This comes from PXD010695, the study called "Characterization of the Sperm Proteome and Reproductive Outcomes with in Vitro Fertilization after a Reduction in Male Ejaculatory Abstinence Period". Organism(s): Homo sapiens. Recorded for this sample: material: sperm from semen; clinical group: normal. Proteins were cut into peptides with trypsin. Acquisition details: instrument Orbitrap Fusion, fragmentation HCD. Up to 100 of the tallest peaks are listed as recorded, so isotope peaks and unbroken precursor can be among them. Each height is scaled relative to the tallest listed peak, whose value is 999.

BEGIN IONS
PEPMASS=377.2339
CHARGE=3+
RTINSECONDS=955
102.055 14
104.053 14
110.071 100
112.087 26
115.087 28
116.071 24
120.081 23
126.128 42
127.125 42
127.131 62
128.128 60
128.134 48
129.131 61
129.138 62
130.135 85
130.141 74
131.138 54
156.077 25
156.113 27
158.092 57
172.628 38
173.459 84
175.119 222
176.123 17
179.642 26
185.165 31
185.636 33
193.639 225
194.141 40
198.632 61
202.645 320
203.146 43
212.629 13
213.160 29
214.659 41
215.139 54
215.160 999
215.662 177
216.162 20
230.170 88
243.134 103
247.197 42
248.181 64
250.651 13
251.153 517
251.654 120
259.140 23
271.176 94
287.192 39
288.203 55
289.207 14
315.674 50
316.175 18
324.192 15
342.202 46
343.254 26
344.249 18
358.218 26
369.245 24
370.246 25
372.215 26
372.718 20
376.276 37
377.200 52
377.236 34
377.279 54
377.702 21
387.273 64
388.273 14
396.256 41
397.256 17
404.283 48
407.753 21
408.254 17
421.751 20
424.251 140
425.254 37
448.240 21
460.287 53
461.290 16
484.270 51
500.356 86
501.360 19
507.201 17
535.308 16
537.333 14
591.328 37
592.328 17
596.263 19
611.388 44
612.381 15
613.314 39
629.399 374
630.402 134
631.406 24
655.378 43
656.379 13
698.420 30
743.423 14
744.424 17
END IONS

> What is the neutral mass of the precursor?
1128.680 Da = 3 × (m/z − 1.00728).

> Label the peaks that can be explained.
y(1) +R (175.12); y(2) +I (288.20); y(3) +V (387.27); y(4) +L (500.36); y(5) +E (629.40); y(6) +N(deam) (744.42); b(1)^2+ +(tmt)-R (193.64); b(2)^2+ +N(deam) (251.15); b(3)^2+ +E (315.67); b(4) +L (743.42); b(4)^2+ (372.22); b(5)^2+ +V (421.75); y(1)-NH3 (158.09); y(2)-NH3 (271.18); y(3)-NH3 (370.25); y(5)-H2O (611.39); b(2)-NH3 (484.27); b(3)-NH3 (613.31); precursor^3+ (377.24); ELV-H2O internal (324.19); ELV internal (342.20); imm. E (102.06); imm. R-NH3 (112.09); whole tag (230.17); reporter (126.13); reporter (127.13); reporter (127.13); reporter (128.13); reporter (128.13); reporter (129.13); reporter (129.14); reporter (130.14); reporter (130.14); reporter (131.14); y(1) isotope (176.12); b(1)^2+ isotope (194.14); b(2)^2+ isotope (251.65); y(2) isotope (289.21); b(3)^2+ isotope (316.18); b(4)^2+ isotope (372.72); y(3) isotope (388.27); y(4) isotope (501.36); y(5) isotope (630.40); y(5) 2nd isotope (631.41)

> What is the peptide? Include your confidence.
(tmt)-RN(deam)ELVIR (99%)